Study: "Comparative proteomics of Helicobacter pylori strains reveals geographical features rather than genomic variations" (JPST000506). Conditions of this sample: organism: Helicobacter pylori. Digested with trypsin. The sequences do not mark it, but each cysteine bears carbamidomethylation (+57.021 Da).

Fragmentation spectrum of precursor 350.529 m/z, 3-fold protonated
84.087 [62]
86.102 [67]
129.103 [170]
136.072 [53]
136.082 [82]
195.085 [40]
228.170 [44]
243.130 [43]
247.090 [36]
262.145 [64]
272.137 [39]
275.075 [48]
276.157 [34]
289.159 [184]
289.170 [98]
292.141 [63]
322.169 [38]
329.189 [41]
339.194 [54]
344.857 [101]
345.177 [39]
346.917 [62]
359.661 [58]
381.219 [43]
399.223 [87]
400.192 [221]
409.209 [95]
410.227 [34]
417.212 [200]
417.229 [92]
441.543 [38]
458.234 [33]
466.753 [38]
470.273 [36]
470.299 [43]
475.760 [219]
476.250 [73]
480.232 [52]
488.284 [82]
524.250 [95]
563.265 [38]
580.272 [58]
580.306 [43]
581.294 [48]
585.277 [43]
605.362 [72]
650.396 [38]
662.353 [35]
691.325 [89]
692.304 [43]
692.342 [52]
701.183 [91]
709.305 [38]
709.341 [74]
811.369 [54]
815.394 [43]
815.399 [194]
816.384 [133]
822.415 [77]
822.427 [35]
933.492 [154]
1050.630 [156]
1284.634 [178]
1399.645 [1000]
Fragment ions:
ion	m/z
y3-NH3	400.192
y7(2+)	475.760
y2	289.159
y7-NH3	933.492
precursor-NH3(3+)	344.857
y3	417.229
y5-H2O	691.325
y6	822.415
y5	709.341
y4	580.272
b2	228.170
b4	470.299
b6(2+)	381.219
y5-NH3	692.304
y2-NH3	272.137
y7-H2O(2+)	466.753
y4-NH3	563.265
Leading candidate: VKIEYQNR
Probability: 0.99
Close rivals: none in contention
Chemical formula: C46H76N14O14 | Cleavages seen: 6 of 7 | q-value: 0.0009 | Protein match: Peptide deformylase (def, P56419) | Position in protein: 112-119 | Measured neutral mass: 1048.565 Da